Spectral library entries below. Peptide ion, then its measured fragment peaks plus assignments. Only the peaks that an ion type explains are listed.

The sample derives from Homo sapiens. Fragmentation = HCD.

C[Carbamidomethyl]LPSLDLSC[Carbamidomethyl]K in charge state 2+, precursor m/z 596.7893
mz 84.0815 intens 2 imm. K-NH3
mz 86.0969 intens 32 imm. L/I
mz 129.1027 intens 4 y1-H2O
mz 130.0861 intens 3 y1-NH3
mz 147.1126 intens 8 y1
mz 157.0971 intens 8 internal PS-CO
mz 167.0817 intens 9 internal PS-H2O
mz 185.0925 intens 15 internal PS
mz 201.1231 intens 16 internal SL
mz 229.1189 intens 4 internal LD
mz 298.1751 intens 3 internal LPS
mz 307.1413 intens 4 y2
mz 394.1767 intens 16 y3
mz 413.1994 intens 10 internal PSLD
mz 451.2236 intens 7 y8-H2O++
mz 460.2308 intens 100 y8++
mz 507.2598 intens 10 y4
mz 622.2841 intens 24 y5
mz 735.3698 intens 18 y6
mz 822.3996 intens 31 y7
mz 919.4549 intens 10 y8
Chance of being right: 99%